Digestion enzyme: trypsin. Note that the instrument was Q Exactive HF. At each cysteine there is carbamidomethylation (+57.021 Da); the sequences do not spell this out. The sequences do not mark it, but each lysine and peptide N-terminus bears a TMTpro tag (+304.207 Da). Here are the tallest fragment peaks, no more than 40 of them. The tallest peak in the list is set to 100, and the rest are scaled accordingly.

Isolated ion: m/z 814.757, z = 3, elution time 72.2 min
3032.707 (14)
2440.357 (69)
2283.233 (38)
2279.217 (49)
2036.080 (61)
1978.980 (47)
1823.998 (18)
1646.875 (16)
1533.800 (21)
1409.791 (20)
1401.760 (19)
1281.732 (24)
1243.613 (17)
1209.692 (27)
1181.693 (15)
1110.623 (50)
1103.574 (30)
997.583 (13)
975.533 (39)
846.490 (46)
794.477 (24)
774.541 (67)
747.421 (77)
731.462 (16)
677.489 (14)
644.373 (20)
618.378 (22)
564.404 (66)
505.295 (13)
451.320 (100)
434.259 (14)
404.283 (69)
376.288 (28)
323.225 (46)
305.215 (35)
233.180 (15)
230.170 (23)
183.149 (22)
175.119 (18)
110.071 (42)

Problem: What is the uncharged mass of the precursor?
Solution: From (m/z − 1.00728) × 3 we get 2441.249 Da.

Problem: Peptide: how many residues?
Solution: Residue count: 16.

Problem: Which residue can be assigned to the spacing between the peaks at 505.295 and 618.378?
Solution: Subtraction gives 113.083, which matches the residue mass of leucine or isoleucine (L/I) (113.084).

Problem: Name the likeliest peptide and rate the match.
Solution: EALEVEECSSDDPIIK [firm]

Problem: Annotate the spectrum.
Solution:
305.215,whole tag
434.259,b1
451.320,y1
505.295,b2
564.404,y2
618.378,b3
677.489,y3
747.421,b4
774.541,y4
846.490,b5
975.533,b6

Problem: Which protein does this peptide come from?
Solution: E3 ubiquitin-protein ligase Praja-2 (Pja2, Q63364), residues 345 to 360.